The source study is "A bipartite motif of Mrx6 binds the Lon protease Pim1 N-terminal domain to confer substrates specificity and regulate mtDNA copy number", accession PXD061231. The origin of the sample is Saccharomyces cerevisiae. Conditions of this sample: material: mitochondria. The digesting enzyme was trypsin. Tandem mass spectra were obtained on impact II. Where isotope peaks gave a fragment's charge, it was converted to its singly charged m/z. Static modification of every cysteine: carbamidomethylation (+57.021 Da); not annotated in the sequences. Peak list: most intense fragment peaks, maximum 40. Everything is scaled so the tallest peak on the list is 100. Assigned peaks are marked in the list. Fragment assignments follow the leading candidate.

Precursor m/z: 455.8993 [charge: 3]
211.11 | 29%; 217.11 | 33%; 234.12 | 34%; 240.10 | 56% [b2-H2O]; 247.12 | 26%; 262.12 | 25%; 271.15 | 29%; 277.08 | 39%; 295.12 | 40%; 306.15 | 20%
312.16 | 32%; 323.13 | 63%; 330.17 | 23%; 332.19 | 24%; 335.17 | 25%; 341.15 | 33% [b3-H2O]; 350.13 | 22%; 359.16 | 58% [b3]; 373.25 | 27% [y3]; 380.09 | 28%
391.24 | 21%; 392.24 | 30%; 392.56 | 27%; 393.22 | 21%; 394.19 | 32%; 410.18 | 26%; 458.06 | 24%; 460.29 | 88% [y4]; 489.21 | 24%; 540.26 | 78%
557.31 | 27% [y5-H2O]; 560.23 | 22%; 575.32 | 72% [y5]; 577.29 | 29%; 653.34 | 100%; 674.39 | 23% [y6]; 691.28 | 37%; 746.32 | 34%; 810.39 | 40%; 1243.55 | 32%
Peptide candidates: {"EQTFWVDSVVR": "99%"}
Mass error: +2.6 ppm; Bond coverage: 5 of 10; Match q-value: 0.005; Taxon: Saccharomyces cerevisiae